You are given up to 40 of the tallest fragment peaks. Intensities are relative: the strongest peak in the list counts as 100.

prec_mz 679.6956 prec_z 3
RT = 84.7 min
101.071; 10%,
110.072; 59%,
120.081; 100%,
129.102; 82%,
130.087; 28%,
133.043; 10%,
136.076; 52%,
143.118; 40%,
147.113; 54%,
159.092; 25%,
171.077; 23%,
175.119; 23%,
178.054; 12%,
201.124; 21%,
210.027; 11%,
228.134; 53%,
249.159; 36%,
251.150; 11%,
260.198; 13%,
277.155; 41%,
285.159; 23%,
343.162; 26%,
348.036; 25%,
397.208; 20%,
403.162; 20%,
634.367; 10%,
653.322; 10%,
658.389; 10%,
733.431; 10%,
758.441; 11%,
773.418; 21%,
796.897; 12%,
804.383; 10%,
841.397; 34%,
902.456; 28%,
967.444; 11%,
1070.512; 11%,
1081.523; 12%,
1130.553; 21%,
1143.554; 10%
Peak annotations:
* 147.113 = y1
* 260.198 = y2
* 1070.512 = y9
* 228.134 = b2
* 634.367 = b5
* 733.431 = b6
* 129.102 = y1-H2O
* 130.087 = y1-NH3
* 110.072 = imm(H)
* 159.092 = imm(W)
First choice: LNVH(cam)LVPHTHDDVGWLK (less likely)
Observed mass: 2036.065 Da

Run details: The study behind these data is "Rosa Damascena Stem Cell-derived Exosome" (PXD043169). Taxon: Rosa x damascena. Proteomic profiling of exosomes derived from Rosa damascena stem cells. Exosome proteins were separated by SDS-PAGE and the gel was cut into molecular-weight fractions that were digested and analysed by LC-MS/MS. Sample conditions: material: stem cell-derived exosome; extract: SDS-PAGE in-gel tryptic digest. The digestion used trypsin. Recorded on Q Exactive.